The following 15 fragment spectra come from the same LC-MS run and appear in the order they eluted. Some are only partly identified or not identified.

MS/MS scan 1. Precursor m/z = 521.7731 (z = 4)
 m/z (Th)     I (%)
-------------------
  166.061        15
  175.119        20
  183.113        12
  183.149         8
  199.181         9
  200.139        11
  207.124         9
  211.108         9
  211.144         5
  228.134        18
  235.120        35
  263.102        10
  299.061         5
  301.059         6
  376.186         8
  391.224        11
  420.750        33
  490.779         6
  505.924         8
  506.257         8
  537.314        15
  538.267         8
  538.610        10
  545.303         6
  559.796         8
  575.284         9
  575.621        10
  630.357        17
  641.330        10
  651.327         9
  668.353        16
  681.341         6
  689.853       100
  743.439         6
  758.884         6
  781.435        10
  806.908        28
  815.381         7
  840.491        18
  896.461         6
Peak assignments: none
Candidates, best first: unknown
Measured neutral mass: 2083.063 Da

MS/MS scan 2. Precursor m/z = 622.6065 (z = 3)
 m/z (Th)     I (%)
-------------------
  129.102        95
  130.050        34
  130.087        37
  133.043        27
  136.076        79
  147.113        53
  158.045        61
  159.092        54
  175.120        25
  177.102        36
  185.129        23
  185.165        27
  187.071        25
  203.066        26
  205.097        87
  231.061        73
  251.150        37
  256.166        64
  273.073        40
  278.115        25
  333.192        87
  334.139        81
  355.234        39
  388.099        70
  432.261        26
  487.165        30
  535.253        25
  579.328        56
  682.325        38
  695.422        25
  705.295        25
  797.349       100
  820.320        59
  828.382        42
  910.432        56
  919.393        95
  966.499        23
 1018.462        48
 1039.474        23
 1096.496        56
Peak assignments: none
Candidates, best first: no reliable match
Measured neutral mass: 1864.798 Da

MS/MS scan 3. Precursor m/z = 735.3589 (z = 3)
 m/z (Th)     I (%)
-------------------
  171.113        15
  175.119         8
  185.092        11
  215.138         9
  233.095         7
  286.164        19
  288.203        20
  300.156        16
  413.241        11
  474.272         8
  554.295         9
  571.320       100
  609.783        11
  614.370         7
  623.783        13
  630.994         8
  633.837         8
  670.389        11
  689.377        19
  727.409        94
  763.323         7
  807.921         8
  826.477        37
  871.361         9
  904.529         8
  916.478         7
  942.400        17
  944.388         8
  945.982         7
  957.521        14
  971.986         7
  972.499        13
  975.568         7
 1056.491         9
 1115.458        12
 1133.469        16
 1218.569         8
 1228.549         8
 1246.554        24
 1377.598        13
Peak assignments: none
Candidates, best first: not identified
Measured neutral mass: 2203.055 Da

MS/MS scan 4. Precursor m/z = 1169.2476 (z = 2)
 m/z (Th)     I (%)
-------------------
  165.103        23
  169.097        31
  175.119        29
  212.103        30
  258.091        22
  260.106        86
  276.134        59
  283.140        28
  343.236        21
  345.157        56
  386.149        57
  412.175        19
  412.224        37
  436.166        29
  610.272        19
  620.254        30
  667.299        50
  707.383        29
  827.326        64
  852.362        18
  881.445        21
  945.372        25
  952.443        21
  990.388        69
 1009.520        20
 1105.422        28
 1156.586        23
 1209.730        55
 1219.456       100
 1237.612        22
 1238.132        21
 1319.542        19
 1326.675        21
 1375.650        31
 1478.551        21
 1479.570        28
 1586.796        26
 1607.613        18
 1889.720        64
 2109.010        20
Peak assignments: none
Candidates, best first: not identified
Measured neutral mass: 2336.481 Da

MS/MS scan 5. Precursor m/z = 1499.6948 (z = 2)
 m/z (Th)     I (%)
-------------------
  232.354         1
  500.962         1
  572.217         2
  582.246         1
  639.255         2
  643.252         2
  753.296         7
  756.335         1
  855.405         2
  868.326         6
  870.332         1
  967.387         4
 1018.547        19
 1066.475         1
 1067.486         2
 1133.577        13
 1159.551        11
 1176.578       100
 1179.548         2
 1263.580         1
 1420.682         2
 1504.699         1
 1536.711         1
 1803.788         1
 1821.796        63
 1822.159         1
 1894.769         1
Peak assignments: none
Candidates, best first: unidentified
Measured neutral mass: 2997.375 Da

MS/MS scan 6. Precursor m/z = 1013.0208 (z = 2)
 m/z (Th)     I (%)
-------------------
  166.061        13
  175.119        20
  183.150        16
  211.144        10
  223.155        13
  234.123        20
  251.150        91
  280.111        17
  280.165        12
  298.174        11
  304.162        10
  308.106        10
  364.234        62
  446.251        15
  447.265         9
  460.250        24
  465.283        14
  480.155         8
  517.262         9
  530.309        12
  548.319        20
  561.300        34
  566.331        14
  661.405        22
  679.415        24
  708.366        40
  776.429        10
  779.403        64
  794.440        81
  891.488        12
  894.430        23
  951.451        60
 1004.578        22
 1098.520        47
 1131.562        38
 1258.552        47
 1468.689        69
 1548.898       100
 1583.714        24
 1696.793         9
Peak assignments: none
Candidates, best first: not identified
Measured neutral mass: 2024.027 Da

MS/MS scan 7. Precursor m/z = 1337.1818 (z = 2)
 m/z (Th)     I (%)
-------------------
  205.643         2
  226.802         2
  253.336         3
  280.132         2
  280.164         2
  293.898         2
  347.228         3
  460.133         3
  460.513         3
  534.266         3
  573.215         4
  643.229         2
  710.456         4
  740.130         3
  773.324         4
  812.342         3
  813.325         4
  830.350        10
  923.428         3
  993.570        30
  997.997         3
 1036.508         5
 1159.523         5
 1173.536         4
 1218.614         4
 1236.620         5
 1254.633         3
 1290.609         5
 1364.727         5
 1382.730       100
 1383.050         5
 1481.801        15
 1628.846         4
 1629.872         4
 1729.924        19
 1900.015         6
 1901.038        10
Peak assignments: none
Candidates, best first: no reliable match
Measured neutral mass: 2672.349 Da

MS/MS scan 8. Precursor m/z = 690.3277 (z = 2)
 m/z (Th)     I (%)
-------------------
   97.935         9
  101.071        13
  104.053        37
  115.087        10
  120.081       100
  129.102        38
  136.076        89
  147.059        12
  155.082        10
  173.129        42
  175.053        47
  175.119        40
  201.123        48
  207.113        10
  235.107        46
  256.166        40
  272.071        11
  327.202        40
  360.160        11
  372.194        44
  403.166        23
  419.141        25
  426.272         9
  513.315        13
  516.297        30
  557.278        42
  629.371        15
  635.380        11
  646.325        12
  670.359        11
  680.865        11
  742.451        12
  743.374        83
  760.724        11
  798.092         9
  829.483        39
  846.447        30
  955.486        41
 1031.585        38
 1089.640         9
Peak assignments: none
Candidates, best first: no peptide assigned
Measured neutral mass: 1378.641 Da

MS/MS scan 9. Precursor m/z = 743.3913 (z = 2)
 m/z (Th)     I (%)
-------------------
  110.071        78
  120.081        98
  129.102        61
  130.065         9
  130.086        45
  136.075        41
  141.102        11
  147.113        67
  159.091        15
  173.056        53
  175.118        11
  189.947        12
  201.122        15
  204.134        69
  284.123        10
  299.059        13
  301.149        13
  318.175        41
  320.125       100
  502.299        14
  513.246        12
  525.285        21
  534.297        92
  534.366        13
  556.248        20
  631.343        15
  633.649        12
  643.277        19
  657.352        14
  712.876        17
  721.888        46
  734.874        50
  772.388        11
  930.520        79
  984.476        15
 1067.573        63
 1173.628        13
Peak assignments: none
Candidates, best first: no reliable match
Measured neutral mass: 1484.768 Da

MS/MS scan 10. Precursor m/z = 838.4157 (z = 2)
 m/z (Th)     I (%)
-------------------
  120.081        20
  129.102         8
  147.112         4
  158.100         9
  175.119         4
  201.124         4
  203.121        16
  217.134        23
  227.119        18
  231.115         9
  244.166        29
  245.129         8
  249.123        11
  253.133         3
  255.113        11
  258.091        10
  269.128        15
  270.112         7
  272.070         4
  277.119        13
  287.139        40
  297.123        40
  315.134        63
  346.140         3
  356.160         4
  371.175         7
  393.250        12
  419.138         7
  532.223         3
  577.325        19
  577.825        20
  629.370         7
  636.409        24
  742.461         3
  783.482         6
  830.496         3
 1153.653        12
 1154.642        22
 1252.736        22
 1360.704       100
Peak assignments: none
Candidates, best first: no peptide assigned
Measured neutral mass: 1674.817 Da

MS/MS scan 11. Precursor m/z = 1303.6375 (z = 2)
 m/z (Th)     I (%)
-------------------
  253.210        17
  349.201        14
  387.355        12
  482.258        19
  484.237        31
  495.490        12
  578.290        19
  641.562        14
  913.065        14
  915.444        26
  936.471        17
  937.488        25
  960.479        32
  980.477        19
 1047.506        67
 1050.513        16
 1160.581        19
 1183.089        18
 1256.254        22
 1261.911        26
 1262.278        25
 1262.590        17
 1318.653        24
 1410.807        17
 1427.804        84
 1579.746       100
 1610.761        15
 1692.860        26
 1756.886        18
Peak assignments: 578.290 is y5; 960.479 is y9; 1047.506 is y10; 1160.581 is y11; 1318.653 is y13; 1579.746 is y16; 1692.860 is y17; 484.237 is PATVD internal
Candidates, best first: {"EIPATVDGMLGGFSAISPADVWGSTK": 0.90}
Measured neutral mass: 2605.260 Da

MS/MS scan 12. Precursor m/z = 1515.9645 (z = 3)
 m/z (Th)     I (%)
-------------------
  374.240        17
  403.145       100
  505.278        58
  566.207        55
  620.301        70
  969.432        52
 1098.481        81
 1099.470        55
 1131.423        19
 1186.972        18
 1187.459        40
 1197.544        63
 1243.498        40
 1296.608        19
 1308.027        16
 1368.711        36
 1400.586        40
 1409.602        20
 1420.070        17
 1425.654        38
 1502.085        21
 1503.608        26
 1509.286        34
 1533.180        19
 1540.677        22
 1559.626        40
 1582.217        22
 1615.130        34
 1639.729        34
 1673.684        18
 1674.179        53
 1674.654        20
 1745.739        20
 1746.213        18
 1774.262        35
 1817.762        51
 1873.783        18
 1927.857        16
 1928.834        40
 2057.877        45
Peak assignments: none
Candidates, best first: no reliable match
Measured neutral mass: 4544.872 Da

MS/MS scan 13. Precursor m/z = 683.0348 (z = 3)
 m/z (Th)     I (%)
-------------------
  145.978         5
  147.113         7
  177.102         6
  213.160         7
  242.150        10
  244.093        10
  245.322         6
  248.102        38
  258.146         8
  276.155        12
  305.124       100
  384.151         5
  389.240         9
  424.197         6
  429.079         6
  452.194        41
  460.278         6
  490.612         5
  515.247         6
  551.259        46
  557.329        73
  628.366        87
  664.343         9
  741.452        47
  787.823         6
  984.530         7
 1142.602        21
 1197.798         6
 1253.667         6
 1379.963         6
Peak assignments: none
Candidates, best first: none found
Measured neutral mass: 2046.083 Da

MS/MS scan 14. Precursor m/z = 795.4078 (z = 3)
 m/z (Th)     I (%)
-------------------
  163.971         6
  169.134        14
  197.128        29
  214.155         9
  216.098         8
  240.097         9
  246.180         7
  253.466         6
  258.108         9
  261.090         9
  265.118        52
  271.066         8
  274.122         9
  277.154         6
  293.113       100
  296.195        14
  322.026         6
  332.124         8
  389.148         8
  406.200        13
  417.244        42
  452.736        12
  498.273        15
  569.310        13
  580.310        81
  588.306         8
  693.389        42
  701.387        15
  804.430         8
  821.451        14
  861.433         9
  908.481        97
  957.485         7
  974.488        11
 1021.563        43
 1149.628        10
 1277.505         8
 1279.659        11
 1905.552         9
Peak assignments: none
Candidates, best first: not identified
Measured neutral mass: 2383.202 Da

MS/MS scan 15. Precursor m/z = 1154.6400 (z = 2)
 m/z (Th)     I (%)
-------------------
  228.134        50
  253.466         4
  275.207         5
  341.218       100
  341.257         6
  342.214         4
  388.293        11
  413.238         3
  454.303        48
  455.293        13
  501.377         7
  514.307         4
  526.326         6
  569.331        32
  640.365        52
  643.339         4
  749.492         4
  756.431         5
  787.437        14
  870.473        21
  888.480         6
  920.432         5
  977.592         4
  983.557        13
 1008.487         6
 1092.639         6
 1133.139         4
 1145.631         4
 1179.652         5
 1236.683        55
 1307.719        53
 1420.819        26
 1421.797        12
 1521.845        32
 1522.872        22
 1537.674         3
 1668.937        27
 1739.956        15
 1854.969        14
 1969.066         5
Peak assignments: none
Candidates, best first: unassigned
Measured neutral mass: 2307.265 Da

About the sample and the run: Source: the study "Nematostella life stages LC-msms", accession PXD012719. The sample derives from Nematostella vectensis. Enzymatic digestion was performed using trypsin. MS2 spectra: HCD, acquired on Q Exactive.